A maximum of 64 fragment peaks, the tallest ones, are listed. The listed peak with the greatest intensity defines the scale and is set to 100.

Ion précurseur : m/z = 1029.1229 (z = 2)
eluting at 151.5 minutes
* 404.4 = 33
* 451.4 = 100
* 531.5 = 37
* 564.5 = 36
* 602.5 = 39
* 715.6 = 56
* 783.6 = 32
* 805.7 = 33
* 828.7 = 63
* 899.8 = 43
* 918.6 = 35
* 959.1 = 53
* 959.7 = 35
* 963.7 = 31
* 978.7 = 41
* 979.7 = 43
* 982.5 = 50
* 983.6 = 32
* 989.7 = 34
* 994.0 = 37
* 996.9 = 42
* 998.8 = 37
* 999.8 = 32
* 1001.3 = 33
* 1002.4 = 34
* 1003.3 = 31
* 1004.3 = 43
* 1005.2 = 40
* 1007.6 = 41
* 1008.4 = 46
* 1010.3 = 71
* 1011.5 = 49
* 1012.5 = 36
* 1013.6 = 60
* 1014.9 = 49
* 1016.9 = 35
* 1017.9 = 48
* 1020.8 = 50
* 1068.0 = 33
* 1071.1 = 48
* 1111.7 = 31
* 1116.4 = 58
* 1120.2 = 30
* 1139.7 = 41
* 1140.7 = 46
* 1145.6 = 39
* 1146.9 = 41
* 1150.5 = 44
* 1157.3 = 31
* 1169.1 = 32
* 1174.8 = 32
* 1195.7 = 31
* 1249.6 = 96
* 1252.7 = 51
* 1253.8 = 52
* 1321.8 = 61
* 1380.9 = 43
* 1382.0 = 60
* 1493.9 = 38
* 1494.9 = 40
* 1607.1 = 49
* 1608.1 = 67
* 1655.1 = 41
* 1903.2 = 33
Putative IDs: {"[TMTpro]-VFTMQDLLQLIK[TMTpro]": "99%"}
Chemical formula: C83[13C]14H163N17[15N]4O24S
Mass error: +3.0 ppm
Matched intensity: 20%
Backbone bonds with an ion: 8 of 11
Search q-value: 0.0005
Protein match: Centriole and centriolar satellite protein OFD1 (OFD1, O75665)
Position in protein: 105-116
Neutral mass: 2056.231 Da
Peak annotations:
404.4 b1
451.4 y1
564.5 y2
783.6 b4
805.7 y4
918.6 y5
1139.7 b7
1146.9 y7
1252.7 b8
1380.9 b9
1493.9 b10
1494.9 b10 iso1
1607.1 b11

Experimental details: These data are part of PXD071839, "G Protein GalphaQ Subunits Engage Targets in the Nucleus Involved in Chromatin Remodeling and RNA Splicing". The sample was obtained from Homo sapiens. enzyme=trypsin. Acquisition: CID on Orbitrap Fusion. MS2 resolution: low (0.5 m/z tolerance).